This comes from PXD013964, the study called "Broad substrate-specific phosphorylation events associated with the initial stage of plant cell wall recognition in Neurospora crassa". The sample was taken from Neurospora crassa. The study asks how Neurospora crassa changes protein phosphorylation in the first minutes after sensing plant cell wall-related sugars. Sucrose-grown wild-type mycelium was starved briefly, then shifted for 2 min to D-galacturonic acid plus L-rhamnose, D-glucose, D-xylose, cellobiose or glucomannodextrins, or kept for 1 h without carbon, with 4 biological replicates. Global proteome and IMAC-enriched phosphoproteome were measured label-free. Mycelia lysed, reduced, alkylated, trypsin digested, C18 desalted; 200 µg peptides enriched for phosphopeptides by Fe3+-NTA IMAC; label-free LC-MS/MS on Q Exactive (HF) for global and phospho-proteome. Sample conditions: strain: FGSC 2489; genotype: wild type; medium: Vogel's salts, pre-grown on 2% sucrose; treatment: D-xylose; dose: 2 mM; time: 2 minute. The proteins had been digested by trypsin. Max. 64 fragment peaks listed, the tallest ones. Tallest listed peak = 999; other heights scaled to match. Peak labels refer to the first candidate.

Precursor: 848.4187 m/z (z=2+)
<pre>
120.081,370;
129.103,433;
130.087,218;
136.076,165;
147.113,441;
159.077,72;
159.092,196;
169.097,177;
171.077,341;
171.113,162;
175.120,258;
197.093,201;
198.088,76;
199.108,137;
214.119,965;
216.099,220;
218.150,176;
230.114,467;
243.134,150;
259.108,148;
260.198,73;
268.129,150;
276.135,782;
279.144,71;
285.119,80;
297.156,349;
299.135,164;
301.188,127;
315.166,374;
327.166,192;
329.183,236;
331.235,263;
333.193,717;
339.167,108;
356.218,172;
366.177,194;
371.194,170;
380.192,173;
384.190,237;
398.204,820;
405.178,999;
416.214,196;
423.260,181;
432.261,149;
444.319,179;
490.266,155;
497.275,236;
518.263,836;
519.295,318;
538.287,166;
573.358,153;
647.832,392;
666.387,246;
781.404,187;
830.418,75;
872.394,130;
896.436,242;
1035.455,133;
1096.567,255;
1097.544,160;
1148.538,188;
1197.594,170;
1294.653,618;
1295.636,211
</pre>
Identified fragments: 147.11 y1 +K; 260.20 y2 +L; 423.26 y3 +Y; 538.29 y4 +D; 666.39 y5 +K; 781.40 y6 +D; 896.44 y7 +D; 1197.59 y10 +TSI; 1294.65 y11 +P; 647.83 y11(2+); 214.12 b2 +VN; 315.17 b3 +T; 129.10 y1-18; 130.09 y1-17; 197.09 b2-17; 297.16 b3-18; 384.19 b4-18; 136.08 Y immonium
Peptide: VNTSPTSIDDKDYLK
Est. probability: 0.90
Alternative assignments: nothing close
Modifications: none | Formula: C73H118N18O28 | Precursor mass error: -7.9 ppm | Intensity explained: 33% | Bond coverage: 11 of 14 | Organism: Neurospora crassa | Measured neutral mass: 1694.823 Da | Residues the ladder does not order: V1-N2, T6-I8